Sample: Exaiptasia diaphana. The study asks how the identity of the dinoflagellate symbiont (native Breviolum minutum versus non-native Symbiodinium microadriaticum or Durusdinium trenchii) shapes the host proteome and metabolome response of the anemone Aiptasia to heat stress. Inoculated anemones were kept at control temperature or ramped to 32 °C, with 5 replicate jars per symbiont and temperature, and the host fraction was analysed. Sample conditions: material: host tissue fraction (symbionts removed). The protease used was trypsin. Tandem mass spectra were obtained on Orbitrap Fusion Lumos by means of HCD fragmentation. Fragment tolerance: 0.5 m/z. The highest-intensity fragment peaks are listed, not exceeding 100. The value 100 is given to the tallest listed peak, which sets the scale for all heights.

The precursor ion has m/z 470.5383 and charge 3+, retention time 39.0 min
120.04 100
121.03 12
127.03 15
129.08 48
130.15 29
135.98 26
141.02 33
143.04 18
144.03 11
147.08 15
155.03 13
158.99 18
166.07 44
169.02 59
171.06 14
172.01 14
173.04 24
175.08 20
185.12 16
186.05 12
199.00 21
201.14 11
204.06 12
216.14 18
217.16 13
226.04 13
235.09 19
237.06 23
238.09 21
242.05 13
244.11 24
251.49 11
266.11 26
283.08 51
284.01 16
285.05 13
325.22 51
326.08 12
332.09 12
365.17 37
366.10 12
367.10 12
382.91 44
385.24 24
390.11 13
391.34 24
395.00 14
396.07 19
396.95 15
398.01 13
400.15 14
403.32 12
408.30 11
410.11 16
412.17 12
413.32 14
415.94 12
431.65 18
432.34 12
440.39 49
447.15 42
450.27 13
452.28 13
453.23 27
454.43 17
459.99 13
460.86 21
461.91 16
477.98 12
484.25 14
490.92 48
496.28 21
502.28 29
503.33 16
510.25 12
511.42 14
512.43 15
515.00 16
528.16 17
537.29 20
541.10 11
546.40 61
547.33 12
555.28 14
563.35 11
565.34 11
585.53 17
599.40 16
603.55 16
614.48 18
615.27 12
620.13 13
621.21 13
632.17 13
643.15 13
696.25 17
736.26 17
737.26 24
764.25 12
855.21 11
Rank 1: EGNETDDFHKAF - 99%
Mods: none; Share of listed intensity explained: 28%; Bond coverage: 9 of 11; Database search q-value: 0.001; Observed mass: 1408.593 Da; Order taken from the database: E1-N3
Annotation:
immonium F 120.04
y1 166.07
b2-18 169.02
y2 237.06
b3-18 283.08
y5^2 325.22
y3 365.17
y3 M+1 366.10
y6^2 382.91
y7^2 440.39
y8^2 490.92
y4 502.28
y9^2 555.28
y6 764.25